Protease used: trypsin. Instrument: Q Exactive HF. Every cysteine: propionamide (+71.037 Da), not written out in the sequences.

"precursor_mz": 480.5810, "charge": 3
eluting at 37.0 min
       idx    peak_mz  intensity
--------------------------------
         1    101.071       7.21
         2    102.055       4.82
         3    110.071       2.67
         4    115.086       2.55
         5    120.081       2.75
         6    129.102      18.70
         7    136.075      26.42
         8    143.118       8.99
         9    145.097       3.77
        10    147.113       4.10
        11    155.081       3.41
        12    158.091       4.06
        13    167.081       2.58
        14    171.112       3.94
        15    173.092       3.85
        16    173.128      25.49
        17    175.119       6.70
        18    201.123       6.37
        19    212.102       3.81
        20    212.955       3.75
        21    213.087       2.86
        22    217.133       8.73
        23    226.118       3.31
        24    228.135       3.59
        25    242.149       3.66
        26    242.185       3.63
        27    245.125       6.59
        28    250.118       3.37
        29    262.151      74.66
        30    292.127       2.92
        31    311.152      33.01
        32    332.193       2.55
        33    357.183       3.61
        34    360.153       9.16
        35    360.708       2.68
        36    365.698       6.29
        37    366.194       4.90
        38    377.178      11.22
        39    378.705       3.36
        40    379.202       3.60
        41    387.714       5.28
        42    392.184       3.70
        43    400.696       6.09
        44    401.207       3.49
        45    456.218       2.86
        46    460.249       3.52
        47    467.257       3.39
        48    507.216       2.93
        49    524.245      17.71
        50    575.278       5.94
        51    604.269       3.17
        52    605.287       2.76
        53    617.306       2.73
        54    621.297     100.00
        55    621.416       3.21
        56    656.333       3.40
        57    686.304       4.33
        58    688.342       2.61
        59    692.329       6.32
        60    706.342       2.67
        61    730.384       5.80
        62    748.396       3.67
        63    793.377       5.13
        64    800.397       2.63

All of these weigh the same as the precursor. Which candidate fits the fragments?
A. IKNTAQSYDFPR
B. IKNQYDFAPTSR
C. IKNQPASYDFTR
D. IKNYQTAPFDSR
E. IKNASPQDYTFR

D fits best.

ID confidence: secure
Peak identities:
  101.071 Imm-Q
  120.081 Imm-F
  136.075 Imm-Y
  145.097 int. TA-CO
  155.081 int. TA-H2O
  158.091 y1-NH3
  173.092 int. TA
  175.119 y1
  242.185 b2
  245.125 y2-NH3
  262.151 y2
  292.127 int. YQ
  311.152 y5^2
  360.153 y3-NH3
  365.698 b6-H2O^2
  377.178 y3
  507.216 y4-NH3
  524.245 y4
  604.269 y5-NH3
  621.297 y5
  692.329 y6
  730.384 b6-H2O
  748.396 b6
  793.377 y7